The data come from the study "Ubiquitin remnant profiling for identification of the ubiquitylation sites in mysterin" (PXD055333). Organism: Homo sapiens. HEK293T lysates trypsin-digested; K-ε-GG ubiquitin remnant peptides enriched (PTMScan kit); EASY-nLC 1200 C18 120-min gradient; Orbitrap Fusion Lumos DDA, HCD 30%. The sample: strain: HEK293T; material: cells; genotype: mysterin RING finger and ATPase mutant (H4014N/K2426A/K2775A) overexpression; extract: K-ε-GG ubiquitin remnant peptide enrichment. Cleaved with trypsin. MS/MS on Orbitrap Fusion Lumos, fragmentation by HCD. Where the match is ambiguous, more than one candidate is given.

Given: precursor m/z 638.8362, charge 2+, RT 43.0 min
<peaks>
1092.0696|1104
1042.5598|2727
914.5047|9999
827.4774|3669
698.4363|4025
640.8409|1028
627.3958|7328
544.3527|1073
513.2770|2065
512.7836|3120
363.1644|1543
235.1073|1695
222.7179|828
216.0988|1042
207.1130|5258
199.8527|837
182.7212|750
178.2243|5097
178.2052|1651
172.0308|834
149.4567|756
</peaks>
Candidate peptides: {"SFQSEAPLK[GG]R": "confident, 99%"}
Modifications: a diglycine remnant of ubiquitin on K9 | Formula: C55H89N17O18 | Calculated mass: 1275.6571 Da | Matched intensity: 75% | Protein match: Centriolar coiled-coil protein of 110 kDa (CCP110, O43303)
What each peak is:
y7	914.5047
y4	627.3958
a2	207.1130
y5	698.4363
y6	827.4774
y8-18^2	512.7836
y8	1042.5598
y8-17^2	513.2770
b2	235.1073
b3	363.1644
internal QS	216.0988